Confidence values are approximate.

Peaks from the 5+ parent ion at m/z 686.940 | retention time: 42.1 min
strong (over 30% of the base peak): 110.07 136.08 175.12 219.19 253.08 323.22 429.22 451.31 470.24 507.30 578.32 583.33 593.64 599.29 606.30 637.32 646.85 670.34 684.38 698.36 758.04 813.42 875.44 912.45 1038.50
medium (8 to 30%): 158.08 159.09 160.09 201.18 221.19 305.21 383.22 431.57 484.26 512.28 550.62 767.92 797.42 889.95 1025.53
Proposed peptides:
1. [iTRAQ8plex]-K[iTRAQ8plex]STDDHLENEMVFDSNFETLSHAR - high
Modifications: an iTRAQ 8-plex tag on the N-terminus and an iTRAQ 8-plex tag on K1; Elemental formula: C133[13C]14H228N40[15N]2O50S; Calculated monoisotopic mass: 3429.6721 Da; Explained intensity: 30%; Cleavages seen: 9 of 23; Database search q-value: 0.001; Residues the ladder does not order: K1-D5, L7-E8, N9-F17, H22-A23
Peaks accounted for:
684.38,y6
578.32,b5^2
110.07,imm H
813.42,y7
175.12,y1
646.85,b6^2
470.24,y4
583.33,y5
512.28,b8^3
767.92,b8^2
431.57,b6^3
383.22,y3

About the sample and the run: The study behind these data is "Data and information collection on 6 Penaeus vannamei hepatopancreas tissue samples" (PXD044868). Material from Penaeus vannamei was analysed. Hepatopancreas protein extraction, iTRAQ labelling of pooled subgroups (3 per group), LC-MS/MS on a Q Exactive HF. The digest was prepared with trypsin. MS used: Q Exactive HF.